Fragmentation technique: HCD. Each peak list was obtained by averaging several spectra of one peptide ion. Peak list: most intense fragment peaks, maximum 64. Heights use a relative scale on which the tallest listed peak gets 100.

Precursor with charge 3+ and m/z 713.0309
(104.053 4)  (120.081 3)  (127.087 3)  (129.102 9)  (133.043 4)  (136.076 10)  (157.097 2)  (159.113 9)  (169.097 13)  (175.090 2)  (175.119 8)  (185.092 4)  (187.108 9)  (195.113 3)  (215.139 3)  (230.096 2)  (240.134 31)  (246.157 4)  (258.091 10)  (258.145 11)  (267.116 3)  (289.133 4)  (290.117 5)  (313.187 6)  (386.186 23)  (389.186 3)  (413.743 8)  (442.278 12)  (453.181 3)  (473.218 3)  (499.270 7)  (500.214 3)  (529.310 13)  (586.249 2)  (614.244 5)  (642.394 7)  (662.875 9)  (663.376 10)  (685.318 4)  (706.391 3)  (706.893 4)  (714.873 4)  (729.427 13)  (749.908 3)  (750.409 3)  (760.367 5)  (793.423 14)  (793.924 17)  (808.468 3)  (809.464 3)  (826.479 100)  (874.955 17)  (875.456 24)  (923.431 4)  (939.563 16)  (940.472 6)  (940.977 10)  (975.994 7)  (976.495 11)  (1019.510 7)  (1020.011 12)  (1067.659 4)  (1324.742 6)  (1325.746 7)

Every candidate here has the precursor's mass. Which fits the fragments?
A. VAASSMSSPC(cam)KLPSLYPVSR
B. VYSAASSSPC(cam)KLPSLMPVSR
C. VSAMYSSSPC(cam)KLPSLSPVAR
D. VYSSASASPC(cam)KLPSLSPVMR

C - VSAMYSSSPC(cam)KLPSLSPVAR.

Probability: 0.99
Matched peaks:
- 104.05: imm M
- 133.04: imm C(cam)
- 136.08: imm Y
- 157.10: int. SP-CO
- 159.11: a2
- 169.10: b2-H2O
- 175.12: y1
- 185.09: int. SP
- 187.11: b2
- 230.10: int. PC(cam)-CO
- 240.13: b3-H2O
- 246.16: y2
- 258.09: int. PC(cam)
- 258.15: b3
- 289.13: int. C(cam)K
- 290.12: int. SAM
- 313.19: y6-NH3^2
- 386.19: int. PC(cam)K
- 389.19: b4
- 413.74: y8^2
- 442.28: y4
- 453.18: int. SAMY
- 473.22: int. SPC(cam)K
- 499.27: int. PC(cam)KL
- 529.31: y5
- 642.39: y6
- 662.88: y12^2
- 663.38: y12^2+i
- 706.39: y13^2
- 706.89: y13^2+i
- 729.43: y7
- 749.91: y14^2
- 750.41: y14^2+i
- 793.42: y15^2
- 793.92: y15^2+i
- 808.47: y8-H2O
- 826.48: y8
- 874.96: y16^2
- 875.46: y16^2+i
- 939.56: y9
- 940.47: y17^2
- 940.98: y17^2+i
- 975.99: y18^2
- 976.50: y18^2+i
- 1019.51: y19^2
- 1020.01: y19^2+i
- 1067.66: y10
- 1324.74: y12
- 1325.75: y12+i